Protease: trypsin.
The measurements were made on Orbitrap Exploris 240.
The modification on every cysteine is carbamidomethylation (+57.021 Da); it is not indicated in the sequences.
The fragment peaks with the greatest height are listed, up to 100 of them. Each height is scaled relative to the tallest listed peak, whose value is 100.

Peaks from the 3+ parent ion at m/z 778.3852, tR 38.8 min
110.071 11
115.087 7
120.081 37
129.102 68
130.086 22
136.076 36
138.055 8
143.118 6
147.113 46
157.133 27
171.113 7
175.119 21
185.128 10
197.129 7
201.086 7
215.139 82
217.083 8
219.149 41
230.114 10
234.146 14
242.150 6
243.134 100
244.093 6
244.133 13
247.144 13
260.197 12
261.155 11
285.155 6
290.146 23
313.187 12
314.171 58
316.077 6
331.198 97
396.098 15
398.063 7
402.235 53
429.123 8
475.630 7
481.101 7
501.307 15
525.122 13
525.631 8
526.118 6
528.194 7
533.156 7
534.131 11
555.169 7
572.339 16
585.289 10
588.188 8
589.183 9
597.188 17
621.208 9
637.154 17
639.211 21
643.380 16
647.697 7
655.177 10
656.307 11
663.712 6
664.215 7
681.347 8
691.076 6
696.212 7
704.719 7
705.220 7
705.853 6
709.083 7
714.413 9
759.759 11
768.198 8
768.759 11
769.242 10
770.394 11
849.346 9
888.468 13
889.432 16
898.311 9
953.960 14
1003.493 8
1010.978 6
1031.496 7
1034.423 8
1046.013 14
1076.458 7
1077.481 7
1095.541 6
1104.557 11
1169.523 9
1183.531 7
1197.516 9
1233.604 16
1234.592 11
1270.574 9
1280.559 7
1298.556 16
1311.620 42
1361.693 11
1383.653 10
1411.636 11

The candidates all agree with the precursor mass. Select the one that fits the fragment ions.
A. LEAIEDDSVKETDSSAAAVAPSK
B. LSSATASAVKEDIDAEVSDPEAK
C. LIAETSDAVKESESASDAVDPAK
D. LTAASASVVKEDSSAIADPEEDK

A, that is, LEAIEDDSVKETDSSAAAVAPSK. Matched b and y ions stand at 19 for A, 1 for B, 2 for C and 2 for D.

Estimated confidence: 99%
Peak identities: 129.102 [y1-H2O], 130.086 [y1-NH3], 143.118 [internal-AV-CO], 147.113 [y1], 157.133 [internal-AI-CO], 171.113 [internal-AV], 185.128 [internal-AI], 201.086 [internal-EA], 215.139 [a2], 217.083 [internal-TD], 230.114 [internal-SAA], 234.146 [y2], 242.150 [y5-H2O²⁺], 243.134 [b2], 313.187 [y3-H2O], 314.171 [b3], 331.198 [y3], 402.235 [y4], 501.307 [y5], 572.339 [y6], 643.380 [y7], 681.347 [y14²⁺], 714.413 [y8], 888.468 [y10], 889.432 [y18²⁺], 953.960 [y19²⁺], 1003.493 [y11], 1046.013 [y21²⁺], 1104.557 [y12], 1233.604 [y13], 1361.693 [y14]